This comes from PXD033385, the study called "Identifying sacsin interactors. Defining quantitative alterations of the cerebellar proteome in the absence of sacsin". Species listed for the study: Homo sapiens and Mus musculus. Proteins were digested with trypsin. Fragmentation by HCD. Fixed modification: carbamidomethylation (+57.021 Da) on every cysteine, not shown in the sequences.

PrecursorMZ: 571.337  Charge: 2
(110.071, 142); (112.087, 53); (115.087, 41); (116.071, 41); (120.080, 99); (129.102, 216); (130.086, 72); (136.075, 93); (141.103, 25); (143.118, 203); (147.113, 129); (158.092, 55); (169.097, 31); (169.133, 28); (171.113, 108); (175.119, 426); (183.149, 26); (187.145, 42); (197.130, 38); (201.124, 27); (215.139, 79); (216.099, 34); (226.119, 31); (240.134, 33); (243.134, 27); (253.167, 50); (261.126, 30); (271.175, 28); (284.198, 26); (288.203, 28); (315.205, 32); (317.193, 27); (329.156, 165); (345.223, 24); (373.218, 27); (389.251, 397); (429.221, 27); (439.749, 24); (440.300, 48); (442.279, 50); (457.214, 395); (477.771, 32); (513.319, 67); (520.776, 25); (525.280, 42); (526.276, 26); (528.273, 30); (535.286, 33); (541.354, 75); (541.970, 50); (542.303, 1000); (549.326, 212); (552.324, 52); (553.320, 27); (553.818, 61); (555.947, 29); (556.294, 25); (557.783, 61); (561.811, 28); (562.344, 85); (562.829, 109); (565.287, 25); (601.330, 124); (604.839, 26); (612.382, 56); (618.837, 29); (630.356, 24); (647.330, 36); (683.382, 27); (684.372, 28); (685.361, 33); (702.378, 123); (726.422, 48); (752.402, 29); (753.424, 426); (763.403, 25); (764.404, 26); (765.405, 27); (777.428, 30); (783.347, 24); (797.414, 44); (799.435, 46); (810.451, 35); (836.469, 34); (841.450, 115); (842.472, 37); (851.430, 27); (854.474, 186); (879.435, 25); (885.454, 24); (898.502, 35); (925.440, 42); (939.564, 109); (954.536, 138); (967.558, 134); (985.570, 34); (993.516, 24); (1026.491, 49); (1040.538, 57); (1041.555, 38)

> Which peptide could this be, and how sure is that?
GILRTPDTIR [99%]

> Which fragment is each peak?
175.119 (y1 +R) | 288.203 (y2 +I) | 389.251 (y3 +T) | 601.330 (y5 +PD) | 702.378 (y6 +T) | 171.113 (b2 +GI) | 284.198 (b3 +L) | 440.300 (b4 +R) | 271.175 (b5 2+ +T) | 753.424 (b7 +PD) | 854.474 (b8 +T) | 967.558 (b9 +I) | 158.092 (y1-NH3) | 684.372 (y6-H2O) | 841.450 (y7-NH3) | 954.536 (y8-NH3) | 477.771 (y8-NH3 2+) | 836.469 (b8-H2O) | 143.118 (a2) | 939.564 (a9) | 562.829 (precursor-NH3 2+) | 112.087 (imm(R-NH3))

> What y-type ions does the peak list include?
y1, y2, y3, y5 and y6.

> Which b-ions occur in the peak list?
b2, b3, b4, b5, b7, b8 and b9.

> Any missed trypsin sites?
The chain stayed uncut after R4, which makes 1.